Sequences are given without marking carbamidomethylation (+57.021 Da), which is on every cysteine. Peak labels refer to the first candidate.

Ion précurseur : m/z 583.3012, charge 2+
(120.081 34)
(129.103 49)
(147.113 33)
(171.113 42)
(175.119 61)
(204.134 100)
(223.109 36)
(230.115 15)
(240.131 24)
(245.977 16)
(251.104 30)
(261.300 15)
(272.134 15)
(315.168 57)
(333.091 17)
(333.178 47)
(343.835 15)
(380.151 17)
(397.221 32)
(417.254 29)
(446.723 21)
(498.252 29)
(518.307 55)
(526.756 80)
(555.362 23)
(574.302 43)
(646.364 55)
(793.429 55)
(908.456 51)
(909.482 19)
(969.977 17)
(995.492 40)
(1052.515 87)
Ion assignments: 175.119 (y1), 417.254 (y3), 518.307 (y4), 646.364 (y5), 793.429 (y6), 397.221 (y6++), 908.456 (y7), 995.492 (y8), 498.252 (y8++), 1052.515 (y9), 526.756 (y9++), 171.113 (b2), 315.168 (y5-NH3++), 240.131 (b3-H2O), 574.302 (precursor-H2O++), 230.115 (int QT), 120.081 (imm(F))
Best candidate: LGSDFQTNKR
Assignment confidence: high, 99%
Modifications: none | Theoretical neutral mass: 1164.5887 Da | Matched intensity: 63% | Cleavages seen: 8 of 9 | Precursor neutral mass: 1164.588 Da

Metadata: Protein digestion was performed with trypsin. Mass spectrometer used: Q Exactive HF.